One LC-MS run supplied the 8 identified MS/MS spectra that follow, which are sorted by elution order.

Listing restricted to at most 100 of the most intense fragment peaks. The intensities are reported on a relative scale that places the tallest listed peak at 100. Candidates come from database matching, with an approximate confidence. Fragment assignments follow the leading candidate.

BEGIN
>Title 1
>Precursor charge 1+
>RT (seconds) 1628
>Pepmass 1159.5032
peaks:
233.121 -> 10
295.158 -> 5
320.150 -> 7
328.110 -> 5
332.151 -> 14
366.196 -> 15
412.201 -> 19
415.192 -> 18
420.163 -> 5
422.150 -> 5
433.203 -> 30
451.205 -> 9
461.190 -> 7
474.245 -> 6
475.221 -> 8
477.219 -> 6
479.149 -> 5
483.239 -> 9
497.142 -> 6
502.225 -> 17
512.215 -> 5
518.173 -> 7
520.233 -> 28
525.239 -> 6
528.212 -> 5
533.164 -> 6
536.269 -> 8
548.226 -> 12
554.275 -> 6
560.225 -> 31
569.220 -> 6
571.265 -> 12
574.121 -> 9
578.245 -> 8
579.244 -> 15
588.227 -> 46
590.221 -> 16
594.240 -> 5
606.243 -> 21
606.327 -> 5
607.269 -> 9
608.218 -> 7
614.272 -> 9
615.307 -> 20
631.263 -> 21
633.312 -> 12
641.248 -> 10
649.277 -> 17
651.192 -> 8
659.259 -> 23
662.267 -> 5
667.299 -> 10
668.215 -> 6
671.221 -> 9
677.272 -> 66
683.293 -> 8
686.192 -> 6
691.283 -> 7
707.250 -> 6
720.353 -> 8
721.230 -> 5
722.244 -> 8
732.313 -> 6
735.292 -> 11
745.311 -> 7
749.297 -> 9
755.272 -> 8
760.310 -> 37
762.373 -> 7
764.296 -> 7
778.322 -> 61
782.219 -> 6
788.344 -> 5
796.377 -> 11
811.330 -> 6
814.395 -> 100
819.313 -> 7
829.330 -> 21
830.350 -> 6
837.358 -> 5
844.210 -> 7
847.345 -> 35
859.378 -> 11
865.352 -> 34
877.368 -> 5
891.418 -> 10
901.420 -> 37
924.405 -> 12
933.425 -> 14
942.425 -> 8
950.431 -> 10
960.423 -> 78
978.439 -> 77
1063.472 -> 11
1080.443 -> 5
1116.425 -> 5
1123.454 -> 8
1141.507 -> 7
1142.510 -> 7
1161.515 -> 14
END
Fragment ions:
y2	295.158
y4	483.239
y5	554.275
y7	814.395
y8	901.420
b5	606.243
b6	677.272
b7	778.322
b8	865.352
b9	978.439
y5-H2O	536.269
y7-H2O	796.377
b5-H2O	588.227
b6-H2O	659.259
b7-H2O	760.310
b8-H2O	847.345
b9-H2O	960.423
a5	578.245
a6	649.277
a8	837.358
a9	950.431
p-H2O	1141.507
p-NH3	1142.510
internal-PYAT	433.203
internal-PYATS	520.233
internal-PYATSL	633.312
Likeliest peptide: EESPYATSLY (prob. 0.99)

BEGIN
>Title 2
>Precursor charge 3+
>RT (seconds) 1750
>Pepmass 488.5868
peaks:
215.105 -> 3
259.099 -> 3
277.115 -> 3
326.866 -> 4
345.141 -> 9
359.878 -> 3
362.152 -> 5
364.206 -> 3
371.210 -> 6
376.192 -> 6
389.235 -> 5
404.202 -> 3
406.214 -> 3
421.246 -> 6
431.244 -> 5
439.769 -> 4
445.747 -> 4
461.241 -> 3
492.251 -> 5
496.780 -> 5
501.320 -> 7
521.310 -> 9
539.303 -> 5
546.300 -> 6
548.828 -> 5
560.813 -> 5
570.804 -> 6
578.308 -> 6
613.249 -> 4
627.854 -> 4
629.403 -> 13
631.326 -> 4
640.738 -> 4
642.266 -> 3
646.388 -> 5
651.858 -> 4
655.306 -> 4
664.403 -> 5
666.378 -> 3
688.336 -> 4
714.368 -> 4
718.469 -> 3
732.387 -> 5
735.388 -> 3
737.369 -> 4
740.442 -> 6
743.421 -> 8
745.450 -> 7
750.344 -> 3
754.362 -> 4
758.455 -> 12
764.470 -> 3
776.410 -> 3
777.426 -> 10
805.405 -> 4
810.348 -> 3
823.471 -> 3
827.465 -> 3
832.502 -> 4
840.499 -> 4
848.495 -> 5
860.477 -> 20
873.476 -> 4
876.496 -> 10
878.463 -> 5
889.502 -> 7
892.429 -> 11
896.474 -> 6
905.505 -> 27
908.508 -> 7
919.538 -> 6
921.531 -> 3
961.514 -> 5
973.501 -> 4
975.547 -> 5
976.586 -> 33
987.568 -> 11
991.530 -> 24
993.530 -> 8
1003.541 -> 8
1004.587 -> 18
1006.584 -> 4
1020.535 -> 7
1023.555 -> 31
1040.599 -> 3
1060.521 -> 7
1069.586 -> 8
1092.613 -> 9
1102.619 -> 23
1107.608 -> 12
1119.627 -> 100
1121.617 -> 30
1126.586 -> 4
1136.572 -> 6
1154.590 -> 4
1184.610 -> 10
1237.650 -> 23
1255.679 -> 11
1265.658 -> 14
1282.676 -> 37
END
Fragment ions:
y2	345.141
b4	501.320
b5	629.403
b6	758.455
b7	905.505
b8	1004.587
b9	1119.627
b10	1282.676
b3-NH3	371.210
b6-H2O	740.442
b8-NH3	987.568
b10-NH3	1265.658
a8	976.586
p^2	732.387
Likeliest peptide: KMKLKEFVDYY (prob. 0.98)

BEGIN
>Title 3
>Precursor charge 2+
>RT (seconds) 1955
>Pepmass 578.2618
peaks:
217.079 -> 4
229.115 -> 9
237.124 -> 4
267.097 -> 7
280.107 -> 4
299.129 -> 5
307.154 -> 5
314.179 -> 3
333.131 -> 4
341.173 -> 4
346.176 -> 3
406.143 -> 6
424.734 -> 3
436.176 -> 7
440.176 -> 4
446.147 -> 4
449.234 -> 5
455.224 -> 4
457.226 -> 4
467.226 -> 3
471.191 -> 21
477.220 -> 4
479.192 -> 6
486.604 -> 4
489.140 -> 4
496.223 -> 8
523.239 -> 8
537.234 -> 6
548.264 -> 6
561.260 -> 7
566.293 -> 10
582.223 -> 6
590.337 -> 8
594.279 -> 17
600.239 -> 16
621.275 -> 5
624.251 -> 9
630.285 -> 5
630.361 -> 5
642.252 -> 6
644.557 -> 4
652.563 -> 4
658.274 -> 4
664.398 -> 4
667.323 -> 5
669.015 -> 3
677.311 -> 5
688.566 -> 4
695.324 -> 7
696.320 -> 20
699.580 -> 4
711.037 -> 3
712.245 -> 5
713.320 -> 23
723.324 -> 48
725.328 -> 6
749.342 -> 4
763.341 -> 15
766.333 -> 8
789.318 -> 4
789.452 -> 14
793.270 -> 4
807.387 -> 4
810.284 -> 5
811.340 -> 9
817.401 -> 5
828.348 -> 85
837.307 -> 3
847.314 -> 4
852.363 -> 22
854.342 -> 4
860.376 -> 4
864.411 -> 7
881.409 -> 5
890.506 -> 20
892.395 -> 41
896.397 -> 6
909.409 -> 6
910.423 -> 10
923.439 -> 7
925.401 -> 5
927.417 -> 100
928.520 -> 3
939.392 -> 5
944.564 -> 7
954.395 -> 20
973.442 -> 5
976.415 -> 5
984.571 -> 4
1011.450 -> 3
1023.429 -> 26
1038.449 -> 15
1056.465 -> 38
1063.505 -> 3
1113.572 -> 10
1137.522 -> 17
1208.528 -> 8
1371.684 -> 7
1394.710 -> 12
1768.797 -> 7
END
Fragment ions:
y3	471.191
y4	600.239
y5	713.320
y6	828.348
y7	927.417
y8	1056.465
b2	229.115
y4-H2O	582.223
y7-H2O	909.409
y8-H2O	1038.449
b6-H2O	667.323
internal-EVDL	457.226
Likeliest peptide: VEVDLEHEW (prob. 0.99)

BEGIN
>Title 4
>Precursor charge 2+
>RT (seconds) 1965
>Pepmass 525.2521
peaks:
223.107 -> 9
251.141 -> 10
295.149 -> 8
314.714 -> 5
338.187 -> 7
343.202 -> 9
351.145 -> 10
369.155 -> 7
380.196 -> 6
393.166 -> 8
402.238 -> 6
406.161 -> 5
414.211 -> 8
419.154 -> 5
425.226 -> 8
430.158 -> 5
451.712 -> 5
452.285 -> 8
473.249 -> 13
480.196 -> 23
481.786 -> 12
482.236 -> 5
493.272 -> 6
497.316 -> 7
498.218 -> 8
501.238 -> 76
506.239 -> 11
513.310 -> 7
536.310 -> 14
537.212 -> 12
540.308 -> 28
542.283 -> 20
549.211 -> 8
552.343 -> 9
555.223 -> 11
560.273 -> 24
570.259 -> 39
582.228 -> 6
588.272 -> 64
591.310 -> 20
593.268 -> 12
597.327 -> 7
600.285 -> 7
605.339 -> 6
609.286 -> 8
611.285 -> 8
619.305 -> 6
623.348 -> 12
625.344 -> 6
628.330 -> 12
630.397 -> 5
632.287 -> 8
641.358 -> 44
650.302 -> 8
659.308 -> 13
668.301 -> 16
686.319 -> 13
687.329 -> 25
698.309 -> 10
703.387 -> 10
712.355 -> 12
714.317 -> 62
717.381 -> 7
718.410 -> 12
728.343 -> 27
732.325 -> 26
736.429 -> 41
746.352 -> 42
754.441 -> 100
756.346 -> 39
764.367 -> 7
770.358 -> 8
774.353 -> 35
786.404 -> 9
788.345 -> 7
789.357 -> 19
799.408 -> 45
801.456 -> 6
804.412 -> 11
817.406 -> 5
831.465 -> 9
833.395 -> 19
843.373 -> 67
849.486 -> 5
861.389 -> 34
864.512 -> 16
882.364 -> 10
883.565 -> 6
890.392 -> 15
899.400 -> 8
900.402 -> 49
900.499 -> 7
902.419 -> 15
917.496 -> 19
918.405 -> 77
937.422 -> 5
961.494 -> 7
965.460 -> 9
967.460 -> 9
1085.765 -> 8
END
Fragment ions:
y6	686.319
y7	799.408
b4	501.238
b5	588.272
b6	774.353
b7	861.389
b8	918.405
y6-H2O	668.301
b5-H2O	570.259
b6-H2O	756.346
b7-H2O	843.373
b8-H2O	900.402
a2	223.107
a4	473.249
a5	560.273
a6	746.352
a7	833.395
internal-YLH	414.211
Likeliest peptide: SYLHSWSGL (prob. 0.99)

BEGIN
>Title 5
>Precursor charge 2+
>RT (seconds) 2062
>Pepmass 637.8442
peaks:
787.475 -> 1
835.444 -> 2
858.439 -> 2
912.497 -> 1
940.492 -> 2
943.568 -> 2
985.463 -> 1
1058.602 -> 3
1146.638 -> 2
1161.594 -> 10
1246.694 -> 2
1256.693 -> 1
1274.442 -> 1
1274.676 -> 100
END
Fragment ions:
y6	787.475
y7	943.568
y8	1058.602
b7	858.439
b8-NH3	940.492
p	1274.676
Likeliest peptide: SEDRTIRVWL (prob. 0.90)

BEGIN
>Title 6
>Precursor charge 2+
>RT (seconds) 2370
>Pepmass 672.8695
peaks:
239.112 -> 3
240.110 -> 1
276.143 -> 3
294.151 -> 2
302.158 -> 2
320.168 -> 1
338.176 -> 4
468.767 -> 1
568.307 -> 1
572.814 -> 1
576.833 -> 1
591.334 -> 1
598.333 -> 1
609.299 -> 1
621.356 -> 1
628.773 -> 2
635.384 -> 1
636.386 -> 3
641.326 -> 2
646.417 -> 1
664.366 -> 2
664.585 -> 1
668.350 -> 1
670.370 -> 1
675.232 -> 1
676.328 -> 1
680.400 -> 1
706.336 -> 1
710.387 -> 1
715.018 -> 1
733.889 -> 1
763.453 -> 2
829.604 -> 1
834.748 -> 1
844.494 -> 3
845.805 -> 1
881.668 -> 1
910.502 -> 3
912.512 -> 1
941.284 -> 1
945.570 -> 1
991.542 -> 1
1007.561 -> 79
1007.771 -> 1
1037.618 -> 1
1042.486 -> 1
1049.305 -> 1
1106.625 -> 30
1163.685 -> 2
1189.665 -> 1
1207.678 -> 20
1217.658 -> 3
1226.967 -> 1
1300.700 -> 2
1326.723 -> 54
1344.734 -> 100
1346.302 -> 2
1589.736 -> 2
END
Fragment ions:
y5	635.384
y6	763.453
y7	910.502
y9	1106.625
y10	1207.678
b2	239.112
b3	338.176
b8^2	468.767
b9	1007.561
b10	1163.685
y10-H2O	1189.665
b3-H2O	320.168
p-NH3^2	664.366
p	1344.734
Likeliest peptide: HTVPFQLLARY (prob. 0.99)

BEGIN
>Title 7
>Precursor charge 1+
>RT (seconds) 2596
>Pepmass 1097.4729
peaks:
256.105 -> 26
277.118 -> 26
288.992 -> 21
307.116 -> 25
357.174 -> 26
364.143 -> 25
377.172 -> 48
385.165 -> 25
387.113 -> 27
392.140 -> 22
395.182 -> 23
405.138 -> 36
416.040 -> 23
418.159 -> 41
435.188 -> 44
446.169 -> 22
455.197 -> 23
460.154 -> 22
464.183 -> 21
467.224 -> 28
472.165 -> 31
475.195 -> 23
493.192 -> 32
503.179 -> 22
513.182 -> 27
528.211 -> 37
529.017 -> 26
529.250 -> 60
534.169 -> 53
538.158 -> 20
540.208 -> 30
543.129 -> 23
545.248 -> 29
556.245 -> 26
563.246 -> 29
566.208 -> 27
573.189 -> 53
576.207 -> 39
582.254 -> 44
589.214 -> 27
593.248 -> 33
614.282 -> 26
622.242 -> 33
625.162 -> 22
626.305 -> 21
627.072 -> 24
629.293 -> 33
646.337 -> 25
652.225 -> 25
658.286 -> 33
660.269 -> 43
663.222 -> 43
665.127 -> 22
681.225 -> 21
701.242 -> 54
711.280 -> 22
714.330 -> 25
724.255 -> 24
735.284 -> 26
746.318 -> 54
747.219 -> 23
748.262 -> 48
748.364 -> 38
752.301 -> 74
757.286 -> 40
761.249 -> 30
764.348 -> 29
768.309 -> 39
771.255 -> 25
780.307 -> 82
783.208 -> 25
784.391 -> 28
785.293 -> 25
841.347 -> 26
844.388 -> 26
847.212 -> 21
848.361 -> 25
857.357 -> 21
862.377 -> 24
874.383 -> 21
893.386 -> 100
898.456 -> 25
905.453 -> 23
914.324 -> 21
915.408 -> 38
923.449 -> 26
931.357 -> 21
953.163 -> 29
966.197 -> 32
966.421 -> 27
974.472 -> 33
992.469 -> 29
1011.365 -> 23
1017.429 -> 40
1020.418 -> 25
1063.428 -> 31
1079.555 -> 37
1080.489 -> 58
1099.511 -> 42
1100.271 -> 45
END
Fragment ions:
b2	277.118
b3	364.143
b5	566.208
b6	681.225
b7	780.307
b8	893.386
b6-H2O	663.222
a7	752.301
Likeliest peptide: FESDSDVLW (prob. 0.90)

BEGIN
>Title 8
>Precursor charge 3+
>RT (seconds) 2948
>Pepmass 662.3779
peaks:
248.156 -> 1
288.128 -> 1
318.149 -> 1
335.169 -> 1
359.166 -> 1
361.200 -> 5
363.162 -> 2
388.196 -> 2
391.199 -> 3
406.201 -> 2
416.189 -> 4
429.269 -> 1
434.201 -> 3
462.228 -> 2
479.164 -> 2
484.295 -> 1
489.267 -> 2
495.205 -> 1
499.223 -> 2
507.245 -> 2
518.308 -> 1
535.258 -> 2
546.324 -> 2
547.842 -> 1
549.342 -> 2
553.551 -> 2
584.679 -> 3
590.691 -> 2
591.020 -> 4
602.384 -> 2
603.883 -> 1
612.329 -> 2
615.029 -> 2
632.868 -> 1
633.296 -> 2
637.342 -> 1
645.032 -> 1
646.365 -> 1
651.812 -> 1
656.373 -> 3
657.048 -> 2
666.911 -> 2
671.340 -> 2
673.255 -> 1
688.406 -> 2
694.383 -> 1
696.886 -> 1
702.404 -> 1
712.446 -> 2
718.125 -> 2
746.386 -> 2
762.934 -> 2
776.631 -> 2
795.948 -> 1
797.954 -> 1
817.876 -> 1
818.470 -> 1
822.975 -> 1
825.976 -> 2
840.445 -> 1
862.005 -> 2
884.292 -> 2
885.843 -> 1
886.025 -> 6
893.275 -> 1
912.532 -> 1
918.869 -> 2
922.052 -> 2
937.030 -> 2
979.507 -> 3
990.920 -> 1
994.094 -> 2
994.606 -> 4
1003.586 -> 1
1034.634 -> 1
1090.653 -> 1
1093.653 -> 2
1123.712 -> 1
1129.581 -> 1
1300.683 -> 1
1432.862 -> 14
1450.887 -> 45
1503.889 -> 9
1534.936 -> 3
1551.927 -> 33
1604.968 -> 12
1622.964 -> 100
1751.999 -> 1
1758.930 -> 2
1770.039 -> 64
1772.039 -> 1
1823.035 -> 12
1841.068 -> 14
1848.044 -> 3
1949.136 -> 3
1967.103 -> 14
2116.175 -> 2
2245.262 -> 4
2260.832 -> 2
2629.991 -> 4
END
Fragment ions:
y2	248.156
y5	602.384
y8	994.606
y10^2	603.883
y12	1450.887
y13	1551.927
y14	1622.964
y15	1770.039
y15^3	590.691
y16	1841.068
b4	363.162
b5	434.201
b6	535.258
y12-H2O	1432.862
y14-H2O	1604.968
y15-H2O	1751.999
y16-H2O	1823.035
y16-NH3^2	912.532
b5-H2O	416.189
b17-H2O	1848.044
a4	335.169
a5	406.201
a6	507.245
p-H2O^3	656.373
internal-AFAT	391.199
internal-PFLVVR	712.446
y15^3 isotope	591.020
Likeliest peptide: GSAFATPFLVVRHQLLKT (prob. 0.99)

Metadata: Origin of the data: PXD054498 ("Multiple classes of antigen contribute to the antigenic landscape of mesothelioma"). In terms of species, the sample is from Homo sapiens. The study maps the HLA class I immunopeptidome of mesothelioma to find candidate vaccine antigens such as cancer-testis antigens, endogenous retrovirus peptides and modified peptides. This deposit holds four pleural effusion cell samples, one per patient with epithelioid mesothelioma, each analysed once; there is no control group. The sample: material: pleural effusion cells; clinical group: epithelioid malignant pleural mesothelioma; extract: HLA class I peptides (W6/32 immunoprecipitation). Enzyme field: none; sample not digested. Measurements were performed with Bruker Daltonics timsTOF series as the instrument.